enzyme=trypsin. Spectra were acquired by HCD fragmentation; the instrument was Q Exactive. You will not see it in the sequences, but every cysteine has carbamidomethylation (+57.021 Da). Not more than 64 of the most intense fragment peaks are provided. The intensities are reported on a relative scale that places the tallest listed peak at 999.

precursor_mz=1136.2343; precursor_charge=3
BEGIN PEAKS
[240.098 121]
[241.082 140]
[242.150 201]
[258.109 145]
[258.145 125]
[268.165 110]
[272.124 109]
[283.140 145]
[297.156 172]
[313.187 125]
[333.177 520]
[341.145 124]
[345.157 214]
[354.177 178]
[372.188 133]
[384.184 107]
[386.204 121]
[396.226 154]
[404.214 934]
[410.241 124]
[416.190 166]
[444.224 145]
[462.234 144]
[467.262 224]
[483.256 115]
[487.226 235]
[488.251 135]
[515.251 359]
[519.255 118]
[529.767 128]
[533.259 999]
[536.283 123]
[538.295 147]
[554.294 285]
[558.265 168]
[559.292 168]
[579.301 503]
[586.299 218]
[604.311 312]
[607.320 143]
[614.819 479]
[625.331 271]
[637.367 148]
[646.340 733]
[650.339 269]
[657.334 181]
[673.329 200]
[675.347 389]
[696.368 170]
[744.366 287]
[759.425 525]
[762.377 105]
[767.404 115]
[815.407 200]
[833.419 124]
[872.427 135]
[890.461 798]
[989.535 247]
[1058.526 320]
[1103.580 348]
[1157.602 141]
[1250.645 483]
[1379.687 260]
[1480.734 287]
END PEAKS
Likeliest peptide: FGVSAAAASAGPAVAAVAAEEQTEFNVMLLEAGEK
How sure: confident, 99%
Calculated mass: 3405.6762 Da
Mass error: +1.4 ppm
Explained intensity: 67%
Cleavages seen: 18 of 34
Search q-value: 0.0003
Measured neutral mass: 3405.681 Da
Residues the ladder does not order: F1-A5, G11-A13, A15-Q22, G33-K35
Peak identities: 240.098: int(EQ-H2O), 242.150: int(AVA), 258.109: int(EQ), 258.145: y2-H2O+, 268.165: int(PAV), 272.124: int(AAE), 297.156: int(AGPA), 313.187: int(AVAA), 333.177: y3+, 345.157: int(NVM), 386.204: y4-H2O+, 404.214: y4+, 410.241: int(PAVAA), 444.224: b5-H2O+, 462.234: b5+, 515.251: y5-H2O+, 533.259: y5+, 586.299: b7-H2O+, 604.311: b7+, 646.340: y6+, 657.334: b8-H2O+, 675.347: b8+, 744.366: b9-H2O+, 759.425: y7+, 762.377: b9+, 815.407: b10-H2O+, 833.419: b10+, 872.427: b11-H2O+, 890.461: y8+, 989.535: y9+, 1058.526: b13+, 1103.580: y10+, 1157.602: b14+, 1250.645: y11+, 1379.687: y12+, 1480.734: y13+